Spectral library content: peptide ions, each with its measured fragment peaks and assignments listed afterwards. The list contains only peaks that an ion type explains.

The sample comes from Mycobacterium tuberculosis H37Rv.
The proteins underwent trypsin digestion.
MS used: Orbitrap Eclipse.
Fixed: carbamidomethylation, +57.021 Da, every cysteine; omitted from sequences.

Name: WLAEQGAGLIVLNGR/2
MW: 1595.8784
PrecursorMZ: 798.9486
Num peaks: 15
159.091 23 immonium W
175.119 38 y1
272.176 77 a2
300.170 45 b2
346.183 18 y3
371.207 20 b3
459.266 21 y4
558.338 28 y5
671.423 41 y6
841.523 53 y8
912.562 21 y9
969.584 100 y10
1097.644 50 y11
1226.679 56 y12
1297.723 100 y13
Conf.: near certain, 99%

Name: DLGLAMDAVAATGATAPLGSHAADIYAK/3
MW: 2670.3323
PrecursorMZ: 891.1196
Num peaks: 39
136.075 7 immonium Y
147.113 7 y1
171.113 8 int LG
201.123 29 a2
218.150 8 y2
229.118 25 b2
242.150 8 int GLA
286.140 74 b3
318.113 15 int AMD
357.178 24 int DAVA
371.229 10 a4
381.213 13 y3
389.148 9 int AMDA
399.224 17 b4
442.270 7 a5
470.262 21 b5
494.299 8 y4
621.830 26 y12++
657.342 10 y13++
751.398 7 y7
771.900 13 y16++
787.369 9 b8
822.411 20 y17++
857.945 12 y18++
884.441 9 y19-H2O++
888.453 10 y8
893.450 27 y19++
942.989 11 y20++
975.500 10 y9
1032.509 16 y10
1036.038 7 y22++
1101.549 11 y23++
1137.063 8 y24++
1145.583 7 y11
1224.636 7 y12-H2O
1242.649 100 y12
1313.690 22 y13
1414.730 18 y14
1542.793 7 y16
Conf.: near certain, 99%

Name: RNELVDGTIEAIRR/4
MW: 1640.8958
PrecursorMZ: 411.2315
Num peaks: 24
175.119 28 y1
256.094 5 int DGT-H2O
258.174 11 y4++
271.151 16 b2
274.104 7 int DGT
322.696 6 y5++
372.200 34 a3
379.239 11 y6++
383.169 5 b3-NH3
400.195 100 b3
429.761 7 y7++
449.267 12 y8-H2O++
458.273 68 y8++
485.285 20 a4
498.315 14 y4-NH3
506.782 9 y9-H2O++
507.276 6 y9-NH3++
513.278 56 b4
515.787 51 y9++
556.317 5 y10-H2O++
565.321 12 y10++
627.359 20 y5-NH3
644.385 7 y5
740.442 6 y6-NH3
Conf.: near certain, 99%